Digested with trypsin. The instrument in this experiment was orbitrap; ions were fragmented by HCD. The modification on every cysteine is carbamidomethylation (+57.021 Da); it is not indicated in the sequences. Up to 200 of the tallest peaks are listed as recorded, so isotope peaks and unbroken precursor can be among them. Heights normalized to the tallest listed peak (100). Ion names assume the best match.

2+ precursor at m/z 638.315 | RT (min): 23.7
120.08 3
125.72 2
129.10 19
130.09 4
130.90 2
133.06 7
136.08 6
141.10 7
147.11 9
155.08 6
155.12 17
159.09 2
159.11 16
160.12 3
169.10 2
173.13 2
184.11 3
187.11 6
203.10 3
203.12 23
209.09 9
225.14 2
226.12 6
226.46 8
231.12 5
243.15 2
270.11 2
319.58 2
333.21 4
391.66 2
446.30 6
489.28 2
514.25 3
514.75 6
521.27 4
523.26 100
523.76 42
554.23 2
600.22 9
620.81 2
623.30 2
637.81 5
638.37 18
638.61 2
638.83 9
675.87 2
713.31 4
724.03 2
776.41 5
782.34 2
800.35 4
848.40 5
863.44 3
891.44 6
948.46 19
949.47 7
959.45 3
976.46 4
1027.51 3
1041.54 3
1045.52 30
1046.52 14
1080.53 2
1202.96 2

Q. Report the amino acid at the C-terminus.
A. Lysine, symbol K.

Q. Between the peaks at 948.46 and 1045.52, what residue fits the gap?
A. Observed difference: 97.06. Matching residue: proline (P). Residue mass: 97.05.

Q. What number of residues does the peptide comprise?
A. It has 12 residues.

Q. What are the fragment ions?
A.
129.10 → y1-H2O
130.09 → y1-NH3
147.11 → y1
155.08 → PG internal
159.11 → SV-CO internal
160.12 → SV-CO internal isotope
169.10 → SV-H2O internal
187.11 → SV internal
203.12 → a2
231.12 → b2
270.11 → PGD internal
333.21 → y3
446.30 → y4
514.25 → y10-H2O++
514.75 → y10-NH3++
523.26 → y10++
523.76 → y10++ isotope
776.41 → y7
891.44 → y8
948.46 → y9
949.47 → y9 isotope
1027.51 → y10-H2O
1045.52 → y10
1046.52 → y10 isotope

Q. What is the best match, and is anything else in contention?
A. VMPGDNTDISVK
Certainty: 99%
Runners-up: none found

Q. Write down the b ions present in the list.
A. b2.

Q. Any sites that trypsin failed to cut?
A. No site was missed.